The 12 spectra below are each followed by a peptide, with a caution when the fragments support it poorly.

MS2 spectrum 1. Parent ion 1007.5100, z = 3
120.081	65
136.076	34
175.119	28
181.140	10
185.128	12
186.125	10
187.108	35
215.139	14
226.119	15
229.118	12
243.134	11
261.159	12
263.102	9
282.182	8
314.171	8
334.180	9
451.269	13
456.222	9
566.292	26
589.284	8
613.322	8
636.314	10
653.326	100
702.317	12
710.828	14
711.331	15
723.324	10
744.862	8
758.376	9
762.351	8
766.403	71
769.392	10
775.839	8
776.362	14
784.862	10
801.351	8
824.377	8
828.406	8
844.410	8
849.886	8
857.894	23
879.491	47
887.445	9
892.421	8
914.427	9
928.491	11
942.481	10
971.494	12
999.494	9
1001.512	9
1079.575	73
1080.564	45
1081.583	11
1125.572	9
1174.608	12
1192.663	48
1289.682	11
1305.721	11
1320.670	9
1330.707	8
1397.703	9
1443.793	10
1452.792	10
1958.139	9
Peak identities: 175.119 [y1 +R] | 451.269 [y3 +YI] | 566.292 [y4 +D] | 653.326 [y5 +S] | 766.403 [y6 +L] | 879.491 [y7 +L] | 1079.575 [y9 +AE] | 1192.663 [y10 +L] | 1305.721 [y11 +L] | 1452.792 [y12 +F] | 243.134 [b2 +IE] | 710.828 [b12^2+] | 857.894 [b14^2+ +FF] | 914.427 [b15^2+ +L] | 702.317 [b12-NH3^2+] | 775.839 [b13-NH3^2+] | 215.139 [a2] | 1001.512 [p-NH3^3+] | 185.128 [int LA] | 261.159 [int FL] | 263.102 [int DF] | 314.171 [int LAE] | 120.081 [imm. F] | 136.076 [imm. Y] | 711.331 [b12^2+ isotope]
Sequence: IEQLHQEQANNDFFLLAELLSDYIR isolated at M+1 (fairly confident, 90%)
Molecular formula: C136H207N35O43; Backbone bonds with an ion: 12 of 24

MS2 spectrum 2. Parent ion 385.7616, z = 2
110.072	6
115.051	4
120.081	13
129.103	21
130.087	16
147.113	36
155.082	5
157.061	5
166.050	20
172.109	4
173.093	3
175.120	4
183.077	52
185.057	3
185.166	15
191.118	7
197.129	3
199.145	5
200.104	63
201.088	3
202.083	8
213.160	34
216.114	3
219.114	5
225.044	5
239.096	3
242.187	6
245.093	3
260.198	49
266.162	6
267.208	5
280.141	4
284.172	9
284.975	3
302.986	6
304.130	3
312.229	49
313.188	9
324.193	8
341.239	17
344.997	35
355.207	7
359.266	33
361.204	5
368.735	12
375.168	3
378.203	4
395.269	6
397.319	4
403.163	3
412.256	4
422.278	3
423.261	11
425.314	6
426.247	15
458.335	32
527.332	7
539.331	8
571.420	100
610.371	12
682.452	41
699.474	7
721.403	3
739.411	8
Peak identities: 147.113 [y1 +K] | 260.198 [y2 +I] | 359.266 [y3 +V] | 458.335 [y4 +V] | 571.420 [y5 +L] | 699.474 [y6 +Q] | 200.104 [b2 +AQ] | 313.188 [b3 +L] | 412.256 [b4 +V] | 129.103 [y1-H2O] | 130.087 [y1-NH3] | 242.187 [y2-H2O] | 682.452 [y6-NH3] | 183.077 [b2-NH3] | 172.109 [a2] | 185.166 [int LV-CO] | 199.145 [int VV] | 213.160 [int LV] | 312.229 [int LVV] | 425.314 [int LVVI]
Sequence: AQLVVIK (confident, 99%)
Molecular formula: C36H67N9O9; Mass error: +3.2 ppm; Backbone bonds with an ion: 6 of 6

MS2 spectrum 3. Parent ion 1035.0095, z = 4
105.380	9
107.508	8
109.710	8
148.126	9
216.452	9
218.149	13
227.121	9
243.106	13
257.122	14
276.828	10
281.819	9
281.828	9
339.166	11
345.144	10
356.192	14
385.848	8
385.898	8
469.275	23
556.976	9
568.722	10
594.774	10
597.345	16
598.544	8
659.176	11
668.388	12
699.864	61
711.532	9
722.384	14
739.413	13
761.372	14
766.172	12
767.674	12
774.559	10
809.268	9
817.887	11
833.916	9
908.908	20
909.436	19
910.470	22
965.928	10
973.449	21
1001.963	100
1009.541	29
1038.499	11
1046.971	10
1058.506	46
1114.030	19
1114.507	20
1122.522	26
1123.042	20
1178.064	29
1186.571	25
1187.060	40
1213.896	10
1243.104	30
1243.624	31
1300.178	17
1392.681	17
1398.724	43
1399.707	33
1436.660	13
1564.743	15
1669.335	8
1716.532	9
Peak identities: 218.149 [y2 +AK] | 1398.724 [y12] | 699.864 [y12^2+] | 973.449 [y17^2+] | 1001.963 [y18^2+ +G] | 1058.506 [y19^2+ +I] | 1122.522 [y20^2+ +Q] | 1186.571 [y21^2+ +Q] | 1243.104 [y22^2+ +L] | 1392.681 [y25^2+ +GEL] | 1564.743 [y29^2+] | 243.106 [b2 +QN] | 356.192 [b3 +L] | 469.275 [b4 +L] | 597.345 [b5 +Q] | 739.413 [b7 +AA] | 910.470 [b9 +GN] | 1009.541 [b10 +V] | 1114.030 [y20-NH3^2+] | 1178.064 [y21-NH3^2+] | 339.166 [b3-NH3] | 722.384 [b7-NH3] | 257.122 [int QQ]
Sequence: QNLLQAAGNVGQ(+0.98)ASGELLQQIGESDTDPHFQDALMQLAK (leaning, 80%)

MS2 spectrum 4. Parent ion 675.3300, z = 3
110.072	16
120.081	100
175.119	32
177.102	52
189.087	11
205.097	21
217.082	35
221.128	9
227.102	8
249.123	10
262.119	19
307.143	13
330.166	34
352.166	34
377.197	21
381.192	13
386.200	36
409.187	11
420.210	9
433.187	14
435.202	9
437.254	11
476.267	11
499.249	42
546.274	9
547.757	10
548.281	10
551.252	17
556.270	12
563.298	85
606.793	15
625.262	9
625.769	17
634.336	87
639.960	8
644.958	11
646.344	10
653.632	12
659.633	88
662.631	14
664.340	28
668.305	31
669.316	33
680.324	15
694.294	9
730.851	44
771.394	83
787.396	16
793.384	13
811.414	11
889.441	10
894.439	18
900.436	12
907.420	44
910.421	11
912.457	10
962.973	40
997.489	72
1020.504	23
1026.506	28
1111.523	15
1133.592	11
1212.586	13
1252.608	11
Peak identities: 175.119 [y1 +R] | 377.197 [y3 +AM] | 476.267 [y4 +V] | 563.298 [y5 +S] | 634.336 [y6 +A] | 771.394 [y7 +H] | 386.200 [y7^2+] | 900.436 [y8 +E] | 997.489 [y9 +P] | 499.249 [y9^2+] | 1111.523 [y10 +N] | 556.270 [y10^2+] | 1212.586 [y11 +T] | 606.793 [y11^2+] | 680.324 [y12^2+ +F] | 730.851 [y13^2+ +T] | 787.396 [y14^2+ +I] | 889.441 [y16^2+ +GF] | 962.973 [y17^2+ +F] | 547.757 [y10-NH3^2+] | 433.187 [b4-H2O] | 546.274 [b5-H2O] | 177.102 [int FG-CO] | 205.097 [int FG] | 221.128 [int TF-CO] | 227.102 [int PE] | 249.123 [int TF] | 352.166 [int FGF] | 435.202 [int PEHA] | 110.072 [imm. H] | 120.081 [imm. F]
Sequence: (+42.01)-GFGFITFTNPEHASVAMR (confident, 99%)
Molecular formula: C92H134N24O26S; Mass error: +3.0 ppm; Backbone bonds with an ion: 15 of 17

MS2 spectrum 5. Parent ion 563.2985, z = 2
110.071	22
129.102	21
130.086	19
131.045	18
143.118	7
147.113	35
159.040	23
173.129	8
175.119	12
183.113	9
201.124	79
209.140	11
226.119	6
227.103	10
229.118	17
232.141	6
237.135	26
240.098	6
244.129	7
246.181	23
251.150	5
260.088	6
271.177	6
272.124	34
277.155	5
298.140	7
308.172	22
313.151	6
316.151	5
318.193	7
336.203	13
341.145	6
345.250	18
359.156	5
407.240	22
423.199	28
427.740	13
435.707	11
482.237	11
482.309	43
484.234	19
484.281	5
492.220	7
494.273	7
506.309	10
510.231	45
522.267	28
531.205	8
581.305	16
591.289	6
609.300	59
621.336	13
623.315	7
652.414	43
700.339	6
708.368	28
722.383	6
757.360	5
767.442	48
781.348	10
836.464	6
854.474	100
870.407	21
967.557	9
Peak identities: 147.113 [y1 +K] | 246.181 [y2 +V] | 345.250 [y3 +V] | 482.309 [y4 +H] | 652.414 [y6 +GI] | 767.442 [y7 +D] | 854.474 [y8 +S] | 427.740 [y8^2+] | 967.557 [y9 +L] | 484.281 [y9^2+] | 159.040 [b1 +(+43.01)-D] | 272.124 [b2 +L] | 359.156 [b3 +S] | 531.205 [b5 +DG] | 781.348 [b7 +IH] | 129.102 [y1-H2O] | 130.086 [y1-NH3] | 836.464 [y8-H2O] | 341.145 [b3-H2O] | 131.045 [a1] | 244.129 [a2] | 173.129 [int LS-CO] | 183.113 [int LS-H2O] | 201.124 [int LS] | 209.140 [int HV-CO] | 237.135 [int HV] | 251.150 [int IH] | 260.088 [int SDG] | 298.140 [int LSD-H2O] | 308.172 [int GIH] | 316.151 [int LSD] | 336.203 [int HVV] | 407.240 [int GIHV] | 423.199 [int DGIH] | 110.071 [imm. H]
Sequence: (+43.01)-DLSDGIHVVK (confident, 99%)
Molecular formula: C48H80N14O17; Mass error: -0.1 ppm; Backbone bonds with an ion: 9 of 9

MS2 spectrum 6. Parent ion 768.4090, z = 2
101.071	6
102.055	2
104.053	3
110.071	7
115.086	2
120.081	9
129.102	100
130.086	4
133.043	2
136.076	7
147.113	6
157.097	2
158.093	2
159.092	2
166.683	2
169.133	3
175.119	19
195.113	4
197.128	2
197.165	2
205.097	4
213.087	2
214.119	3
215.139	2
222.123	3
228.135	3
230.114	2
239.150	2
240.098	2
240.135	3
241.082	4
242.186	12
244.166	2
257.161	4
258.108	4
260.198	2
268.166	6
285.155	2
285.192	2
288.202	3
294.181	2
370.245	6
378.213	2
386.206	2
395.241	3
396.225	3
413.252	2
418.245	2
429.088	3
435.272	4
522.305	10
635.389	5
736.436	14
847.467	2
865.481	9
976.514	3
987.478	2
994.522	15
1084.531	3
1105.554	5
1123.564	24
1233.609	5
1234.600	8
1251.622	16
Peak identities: 175.119 [y1 +R] | 288.202 [y2 +I] | 435.272 [y3 +F] | 522.305 [y4 +S] | 635.389 [y5 +L] | 736.436 [y6 +T] | 865.481 [y7 +E] | 994.522 [y8 +E] | 1123.564 [y9 +E] | 1251.622 [y10 +Q] | 157.097 [b1 +(+43.01)-L] | 285.192 [b2 +K] | 413.252 [b3 +Q] | 158.093 [y1-NH3] | 418.245 [y3-NH3] | 847.467 [y7-H2O] | 976.514 [y8-H2O] | 1105.554 [y9-H2O] | 1233.609 [y10-H2O] | 1234.600 [y10-NH3] | 268.166 [b2-NH3] | 395.241 [b3-H2O] | 396.225 [b3-NH3] | 129.102 [a1] | 197.128 [int TL-H2O] | 215.139 [int TL] | 230.114 [int QE-CO] | 240.098 [int QE-H2O] | 257.161 [int KQ] | 258.108 [int QE] | 386.206 [int KQE] | 101.071 [imm. Q] | 102.055 [imm. E] | 120.081 [imm. F]
Sequence: (+43.01)-LKQEEETLSFIR (confident, 99%)
Molecular formula: C67H110N18O23; Mass error: +2.8 ppm; Backbone bonds with an ion: 11 of 11

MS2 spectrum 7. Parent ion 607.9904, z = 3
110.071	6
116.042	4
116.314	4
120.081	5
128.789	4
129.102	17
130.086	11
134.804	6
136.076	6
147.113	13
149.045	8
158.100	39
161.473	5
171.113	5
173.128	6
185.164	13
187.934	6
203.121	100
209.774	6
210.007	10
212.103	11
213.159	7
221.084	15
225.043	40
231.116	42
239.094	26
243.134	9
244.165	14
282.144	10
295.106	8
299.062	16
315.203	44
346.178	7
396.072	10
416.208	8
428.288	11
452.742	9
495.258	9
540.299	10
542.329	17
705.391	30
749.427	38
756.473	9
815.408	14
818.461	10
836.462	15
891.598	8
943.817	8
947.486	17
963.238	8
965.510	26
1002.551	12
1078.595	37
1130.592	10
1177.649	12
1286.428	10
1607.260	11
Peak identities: 147.113 [y1 +K] | 315.203 [y3 +PA] | 428.288 [y4 +L] | 749.427 [y7 +PHS] | 836.462 [y8 +S] | 965.510 [y9 +E] | 1078.595 [y10 +L] | 1177.649 [y11 +V] | 231.116 [b2 +MV] | 129.102 [y1-H2O] | 130.086 [y1-NH3] | 818.461 [y8-H2O] | 947.486 [y9-H2O] | 203.121 [a2] | 185.164 [int VL-CO] | 212.103 [int NP] | 213.159 [int VL] | 243.134 [int LE] | 110.071 [imm. H]
Sequence: MVNPTTVLESPHSLPAK isolated at M+1 (fairly confident, 90%)
Molecular formula: C80H133N21O25S; Backbone bonds with an ion: 9 of 16

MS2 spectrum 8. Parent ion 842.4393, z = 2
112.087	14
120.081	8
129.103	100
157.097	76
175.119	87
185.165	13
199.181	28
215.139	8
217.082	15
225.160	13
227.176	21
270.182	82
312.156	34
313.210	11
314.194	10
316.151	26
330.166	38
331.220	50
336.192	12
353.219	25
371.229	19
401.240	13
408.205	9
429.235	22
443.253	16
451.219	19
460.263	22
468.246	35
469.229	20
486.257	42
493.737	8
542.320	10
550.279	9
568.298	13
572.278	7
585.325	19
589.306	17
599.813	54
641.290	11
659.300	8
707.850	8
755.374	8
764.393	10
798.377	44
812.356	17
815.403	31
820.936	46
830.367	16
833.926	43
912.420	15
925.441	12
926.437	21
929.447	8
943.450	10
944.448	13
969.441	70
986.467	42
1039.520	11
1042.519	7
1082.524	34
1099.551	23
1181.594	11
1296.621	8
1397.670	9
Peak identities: 175.119 [y1 +R] | 331.220 [y2 +R] | 460.263 [y3 +E] | 589.306 [y4 +E] | 815.403 [y6 +PE] | 929.447 [y7 +N] | 986.467 [y8 +G] | 493.737 [y8^2+] | 1099.551 [y9 +I] | 550.279 [y9^2+] | 599.813 [y10^2+ +V] | 707.850 [y12^2+ +TD] | 764.393 [y13^2+ +I] | 157.097 [b1 +(+43.01)-I] | 270.182 [b2 +I] | 371.229 [b3 +T] | 486.257 [b4 +D] | 585.325 [b5 +V] | 313.210 [y2-H2O] | 314.194 [y2-NH3] | 572.278 [y4-NH3] | 798.377 [y6-NH3] | 912.420 [y7-NH3] | 969.441 [y8-NH3] | 1082.524 [y9-NH3] | 1181.594 [y10-NH3] | 1296.621 [y11-NH3] | 1397.670 [y12-NH3] | 353.219 [b3-H2O] | 468.246 [b4-H2O] | 129.103 [a1] | 833.926 [p-NH3^2+] | 215.139 [int IT] | 217.082 [int TD] | 312.156 [int ITD-H2O] | 316.151 [int TDV] | 330.166 [int ITD] | 429.235 [int ITDV] | 641.290 [int PEEER] | 112.087 [imm. R-NH3]
Sequence: (+43.01)-IITDVIGNPEEERR (confident, 99%)
Molecular formula: C70H118N22O26; Mass error: +3.1 ppm; Backbone bonds with an ion: 12 of 13

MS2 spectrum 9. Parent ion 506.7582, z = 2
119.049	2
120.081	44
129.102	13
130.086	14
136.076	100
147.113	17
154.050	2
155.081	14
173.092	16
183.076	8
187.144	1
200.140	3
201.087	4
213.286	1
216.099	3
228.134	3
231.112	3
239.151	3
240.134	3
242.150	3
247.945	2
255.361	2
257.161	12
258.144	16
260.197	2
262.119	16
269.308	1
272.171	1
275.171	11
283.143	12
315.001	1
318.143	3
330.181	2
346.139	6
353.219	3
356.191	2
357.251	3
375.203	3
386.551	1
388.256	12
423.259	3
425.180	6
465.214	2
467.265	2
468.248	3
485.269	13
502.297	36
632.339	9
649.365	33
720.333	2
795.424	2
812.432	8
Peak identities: 147.113 [y1 +K] | 275.171 [y2 +Q] | 388.256 [y3 +L] | 502.297 [y4 +N] | 649.365 [y5 +F] | 812.432 [y6 +Y] | 201.087 [b2 +EA] | 129.102 [y1-H2O] | 130.086 [y1-NH3] | 257.161 [y2-H2O] | 258.144 [y2-NH3] | 485.269 [y4-NH3] | 632.339 [y5-NH3] | 183.076 [b2-H2O] | 346.139 [b3-H2O] | 720.333 [b6-H2O] | 173.092 [a2] | 200.140 [int NL-CO] | 228.134 [int NL] | 242.150 [int LQ] | 262.119 [int FN] | 356.191 [int NLQ] | 375.203 [int FNL] | 425.180 [int YFN] | 120.081 [imm. F] | 136.076 [imm. Y]
Sequence: EAYFNLQK (confident, 99%)
Molecular formula: C47H69N11O14; Mass error: -0.7 ppm; Backbone bonds with an ion: 6 of 7

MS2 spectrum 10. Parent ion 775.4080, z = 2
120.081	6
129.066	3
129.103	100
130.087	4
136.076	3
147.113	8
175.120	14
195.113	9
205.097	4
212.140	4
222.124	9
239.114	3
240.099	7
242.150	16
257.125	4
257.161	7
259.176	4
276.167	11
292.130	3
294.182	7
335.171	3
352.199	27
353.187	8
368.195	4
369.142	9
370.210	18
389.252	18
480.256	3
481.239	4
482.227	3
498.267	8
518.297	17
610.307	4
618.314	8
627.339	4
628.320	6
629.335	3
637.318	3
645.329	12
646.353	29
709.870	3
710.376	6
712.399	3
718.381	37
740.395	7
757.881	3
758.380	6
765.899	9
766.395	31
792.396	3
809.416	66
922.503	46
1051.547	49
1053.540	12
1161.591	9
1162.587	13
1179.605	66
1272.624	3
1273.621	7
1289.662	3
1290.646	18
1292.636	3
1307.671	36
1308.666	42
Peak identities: 175.120 [y1 +R] | 276.167 [y2 +T] | 389.252 [y3 +L] | 518.297 [y4 +E] | 646.353 [y5 +Q] | 809.416 [y6 +Y] | 922.503 [y7 +I] | 1051.547 [y8 +E] | 1179.605 [y9 +Q] | 1161.591 [b9] | 629.335 [y5-NH3] | 792.396 [y6-NH3] | 1162.587 [y9-NH3] | 242.150 [int LQ] | 292.130 [int YQ] | 136.076 [imm. Y]
Sequence: (+42.01)-SKLQEIYQELTR (fairly confident, 90%)
Molecular formula: C68H112N18O23; Mass error: -8.6 ppm; Backbone bonds with an ion: 9 of 11

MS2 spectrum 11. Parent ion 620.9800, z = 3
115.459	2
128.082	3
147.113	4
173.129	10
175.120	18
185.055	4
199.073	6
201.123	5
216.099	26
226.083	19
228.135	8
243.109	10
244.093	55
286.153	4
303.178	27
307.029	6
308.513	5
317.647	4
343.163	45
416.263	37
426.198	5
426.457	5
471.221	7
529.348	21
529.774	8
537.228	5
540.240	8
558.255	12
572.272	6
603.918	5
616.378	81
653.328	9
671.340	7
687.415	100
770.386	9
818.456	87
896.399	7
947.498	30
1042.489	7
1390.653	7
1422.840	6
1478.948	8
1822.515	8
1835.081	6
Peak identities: 175.120 [y1 +R] | 303.178 [y2 +Q] | 416.263 [y3 +L] | 529.348 [y4 +L] | 616.378 [y5 +S] | 687.415 [y6 +A] | 818.456 [y7 +M] | 947.498 [y8 +E] | 244.093 [b2 +NE] | 343.163 [b3 +V] | 471.221 [b4 +Q] | 558.255 [b5 +S] | 671.340 [b6 +L] | 286.153 [y2-NH3] | 529.774 [y9-NH3^2+] | 226.083 [b2-H2O] | 540.240 [b5-H2O] | 653.328 [b6-H2O] | 216.099 [a2] | 173.129 [int SL-CO] | 201.123 [int SL] | 228.135 [int VQ]
Sequence: NEVQSLN(+0.98)QEMASLLQR (tentative, 40%); NEVQSLNQEMASLLQR isolated at M+1 (doubtful, 35%); NEVQSLNQ(+0.98)EMASLLQR (doubtful, 25%)

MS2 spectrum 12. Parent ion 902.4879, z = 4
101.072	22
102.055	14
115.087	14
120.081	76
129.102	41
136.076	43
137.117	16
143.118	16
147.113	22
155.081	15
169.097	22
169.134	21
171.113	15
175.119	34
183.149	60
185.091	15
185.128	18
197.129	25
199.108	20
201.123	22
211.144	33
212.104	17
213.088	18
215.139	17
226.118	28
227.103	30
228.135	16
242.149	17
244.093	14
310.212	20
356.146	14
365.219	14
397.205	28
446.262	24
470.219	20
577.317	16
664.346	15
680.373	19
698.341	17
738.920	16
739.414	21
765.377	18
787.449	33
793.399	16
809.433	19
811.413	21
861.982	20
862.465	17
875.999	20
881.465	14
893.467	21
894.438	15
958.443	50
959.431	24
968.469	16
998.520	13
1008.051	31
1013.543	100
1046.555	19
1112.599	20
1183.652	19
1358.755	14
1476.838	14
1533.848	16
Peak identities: 175.119 [y1 +R] | 577.317 [y5] | 787.449 [y7 +PI] | 1013.543 [y9 +PE] | 1112.599 [y10 +V] | 1183.652 [y11 +A] | 1476.838 [y14 +PPV] | 738.920 [y14^2+] | 1533.848 [y15 +G] | 1008.051 [y20^2+] | 664.346 [b7] | 811.413 [b8 +F] | 958.443 [b9 +M(+15.99)] | 793.399 [b8-H2O] | 397.205 [b8-H2O^2+] | 310.212 [int PIV] | 365.219 [int PPVA] | 102.055 [imm. E] | 120.081 [imm. F]
Sequence: HASVPATFM(+15.99)PIVVPEPPTSVGPPVAVPEPIGFPTR (fairly confident, 90%)
Molecular formula: C168H260N40O46S; Mass error: +7.4 ppm; Backbone bonds with an ion: 12 of 34

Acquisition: Species of origin: Homo sapiens. Digestion of the proteins employed trypsin. Fragmented using HCD.